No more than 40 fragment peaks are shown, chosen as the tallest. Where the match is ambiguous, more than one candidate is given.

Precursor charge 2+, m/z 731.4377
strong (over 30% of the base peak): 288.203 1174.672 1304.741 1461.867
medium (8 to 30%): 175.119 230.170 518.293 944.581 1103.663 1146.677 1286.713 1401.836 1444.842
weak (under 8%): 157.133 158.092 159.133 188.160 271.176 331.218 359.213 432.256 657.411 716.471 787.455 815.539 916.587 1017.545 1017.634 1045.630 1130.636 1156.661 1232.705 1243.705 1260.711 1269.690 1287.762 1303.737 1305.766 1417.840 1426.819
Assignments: y1+ 175.119; y2+ 288.203; y4+ 518.293; y7+ 1103.663; b1+ 359.213; b2+ 716.471; b3+ 815.539; b4+ 944.581; b5+ 1045.630; b6+ 1174.672; b7+ 1287.762; y1-NH3+ 158.092; y2-NH3+ 271.176; b6-H2O+ 1156.661; a1+ 331.218; a4+ 916.587; a5+ 1017.634; a6+ 1146.677; prec+ 1461.867; tag ion 230.170
Likeliest peptide: (tmt)-EK(tmt)VETELR
How sure: 0.99
Molecular formula: C58[13C]8H114N14[15N]2O20
Calculated mass: 1460.8604 Da
Mass error: +0.3 ppm
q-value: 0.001
Residues whose order the peaks leave open: none

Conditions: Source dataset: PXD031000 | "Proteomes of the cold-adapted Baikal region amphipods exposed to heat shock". Sample details: organism: Eulimnogammarus verrucosus; material: whole body; mixed conditions: heat shock (24.6 °C, 24 h), control 6 °C before and after exposition, pooled reference. Protein cleavage by trypsin. The data come from Q Exactive. Where isotope peaks gave a fragment's charge, it was converted to its singly charged m/z.